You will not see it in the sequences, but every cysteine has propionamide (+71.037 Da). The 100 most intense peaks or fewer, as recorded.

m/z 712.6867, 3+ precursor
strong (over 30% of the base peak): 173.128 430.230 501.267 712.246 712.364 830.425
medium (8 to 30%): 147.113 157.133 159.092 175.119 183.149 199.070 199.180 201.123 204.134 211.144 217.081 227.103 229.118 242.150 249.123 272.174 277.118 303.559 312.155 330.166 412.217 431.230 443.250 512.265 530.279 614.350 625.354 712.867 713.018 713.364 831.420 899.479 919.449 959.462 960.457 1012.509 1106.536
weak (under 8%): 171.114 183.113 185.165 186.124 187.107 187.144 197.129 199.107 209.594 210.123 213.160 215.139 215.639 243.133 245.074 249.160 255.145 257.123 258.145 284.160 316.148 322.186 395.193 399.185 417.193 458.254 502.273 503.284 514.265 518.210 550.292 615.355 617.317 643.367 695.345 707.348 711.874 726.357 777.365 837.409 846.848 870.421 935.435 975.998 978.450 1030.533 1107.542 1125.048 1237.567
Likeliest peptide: TVDTLLQQMFESEIAPEGK (prob. 0.99)
Modifications: none | Formula: C93H150N22O33S | Mass error: -3.4 ppm | Matched intensity: 62% | Protein match: Two pore channel 3 (TPC3, C4IXV8) | Organism: Bos taurus | Neutral mass: 2135.038 Da
What each peak is: 147.113 y1, 204.134 y2, 430.230 y4, 501.267 y5, 614.350 y6, 830.425 y8, 959.462 y9, 1106.536 y10, 1237.567 y11, 201.123 b2, 316.148 b3, 417.193 b4, 530.279 b5, 643.367 b6, 899.479 b8, 1030.533 b9, 186.124 y2-H2O, 187.107 y2-NH3, 412.217 y4-H2O, 726.357 y7-NH3, 183.113 b2-H2O, 399.185 b4-H2O, 512.265 b5-H2O, 625.354 b6-H2O, 1012.509 b9-H2O, 173.128 a2, 187.144 internal-TL-CO, 197.129 internal-TL-H2O, 199.070 internal-DT-H2O, 199.107 internal-PE-CO, 215.139 internal-TL, 217.081 internal-DT, 227.103 internal-PE, 242.150 internal-LQ, 243.133 internal-EI, 249.123 internal-FE-CO, 257.123 internal-QQ, 277.118 internal-FE, 312.155 internal-DTL-H2O, 330.166 internal-DTL, 443.250 internal-DTLL, 431.230 y4 iso1, 502.273 y5 iso1, 615.355 y6 iso1, 960.457 y9 iso1, 1107.542 y10 iso1

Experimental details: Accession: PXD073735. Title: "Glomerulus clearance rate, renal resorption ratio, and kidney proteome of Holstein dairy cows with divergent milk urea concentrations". Species of origin: Bos taurus. Experimental condition: strain: German Holstein; material: kidney cortex and medulla; medium: total mixed ration, 15% crude protein. Protein digestion was performed with trypsin. Acquired on Q Exactive HF.